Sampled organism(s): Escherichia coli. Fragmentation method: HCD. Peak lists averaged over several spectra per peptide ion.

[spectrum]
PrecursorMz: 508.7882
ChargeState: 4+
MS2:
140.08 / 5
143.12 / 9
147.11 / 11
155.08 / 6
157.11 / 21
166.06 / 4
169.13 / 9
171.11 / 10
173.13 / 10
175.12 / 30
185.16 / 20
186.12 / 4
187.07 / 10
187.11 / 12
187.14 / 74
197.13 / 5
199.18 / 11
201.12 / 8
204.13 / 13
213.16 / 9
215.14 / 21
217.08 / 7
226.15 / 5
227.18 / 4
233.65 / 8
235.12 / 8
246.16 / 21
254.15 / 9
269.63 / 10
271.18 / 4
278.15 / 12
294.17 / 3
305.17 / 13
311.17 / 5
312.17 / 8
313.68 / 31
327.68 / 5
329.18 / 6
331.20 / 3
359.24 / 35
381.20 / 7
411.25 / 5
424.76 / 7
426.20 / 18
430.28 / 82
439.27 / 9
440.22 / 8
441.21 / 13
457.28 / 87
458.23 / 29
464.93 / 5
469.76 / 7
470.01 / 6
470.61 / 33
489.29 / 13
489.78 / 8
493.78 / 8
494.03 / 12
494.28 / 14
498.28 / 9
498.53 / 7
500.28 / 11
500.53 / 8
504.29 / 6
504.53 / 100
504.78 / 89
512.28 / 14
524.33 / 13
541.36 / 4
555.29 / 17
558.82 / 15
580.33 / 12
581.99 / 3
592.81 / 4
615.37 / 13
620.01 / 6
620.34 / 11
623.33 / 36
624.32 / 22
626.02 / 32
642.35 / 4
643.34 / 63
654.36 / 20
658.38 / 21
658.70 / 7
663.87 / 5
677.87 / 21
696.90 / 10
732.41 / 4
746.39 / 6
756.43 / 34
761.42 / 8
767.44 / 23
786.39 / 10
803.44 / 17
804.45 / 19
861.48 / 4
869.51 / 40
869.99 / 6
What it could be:
  RHSIEYLREVAHLRPR: 99%
PTMs: none
Bonds covered: 12 of 15
Protein's organism: Escherichia coli
Residues the ladder does not order: L7-R8, L13-P15
Peak labels:
y1-H2O 157.11
y1 175.12
y4^2 271.18
b2 294.17
b5^2 312.17
y5-NH3^2 331.20
b3 381.20
y3-NH3 411.25
y7^2 424.76
y15^4 469.76
y15^4 13C 470.01
y11^3 470.61
y8^2 489.29
b4 494.28
p-H2O^4 504.29
p-NH3^4 504.53
p-NH3^4 13C 504.78
y4-NH3 524.33
y4 541.36
y9-NH3^2 558.82
y14^3 580.33
b9^2 592.81
y10-NH3^2 615.37
b15^3 620.01
b15^3 13C 620.34
b5 623.33
y15^3 626.02
b10^2 642.35
b11^2 677.87
y11-NH3^2 696.90
b12^2 746.39
y12-NH3^2 761.42
b6 786.39
y14-NH3^2 861.48
y14^2 869.99